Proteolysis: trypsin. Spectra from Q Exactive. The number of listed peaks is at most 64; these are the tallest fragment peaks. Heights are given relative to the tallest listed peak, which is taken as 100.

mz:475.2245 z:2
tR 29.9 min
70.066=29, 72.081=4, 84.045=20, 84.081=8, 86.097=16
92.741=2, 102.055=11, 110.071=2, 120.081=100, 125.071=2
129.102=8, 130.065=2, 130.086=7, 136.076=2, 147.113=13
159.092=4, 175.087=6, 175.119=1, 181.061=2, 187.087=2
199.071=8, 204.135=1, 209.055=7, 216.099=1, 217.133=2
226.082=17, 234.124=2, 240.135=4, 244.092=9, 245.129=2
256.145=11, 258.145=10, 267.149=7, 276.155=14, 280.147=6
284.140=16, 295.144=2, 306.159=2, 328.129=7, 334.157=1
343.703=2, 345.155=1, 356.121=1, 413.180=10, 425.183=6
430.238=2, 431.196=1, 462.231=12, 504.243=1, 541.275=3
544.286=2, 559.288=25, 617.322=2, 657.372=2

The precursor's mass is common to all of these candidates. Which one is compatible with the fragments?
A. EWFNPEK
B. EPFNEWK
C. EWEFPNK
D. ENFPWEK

Candidate D: ENFPWEK.

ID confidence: almost certain, 98%
Fragment assignments: 70.066 [P immonium] | 84.045 [E-H2O immonium] | 84.081 [K-NH3 immonium] | 102.055 [a1] | 120.081 [F immonium] | 129.102 [y1-H2O] | 130.086 [y1-NH3] | 147.113 [y1] | 159.092 [W immonium] | 216.099 [a2] | 217.133 [FP-CO internal] | 226.082 [b2-H2O] | 244.092 [b2] | 245.129 [FP internal] | 256.145 [PW-CO internal] | 258.145 [y2-H2O] | 276.155 [y2] | 280.147 [y4++] | 284.140 [PW internal] | 413.180 [PWE internal] | 462.231 [y3] | 541.275 [y4-H2O] | 559.288 [y4]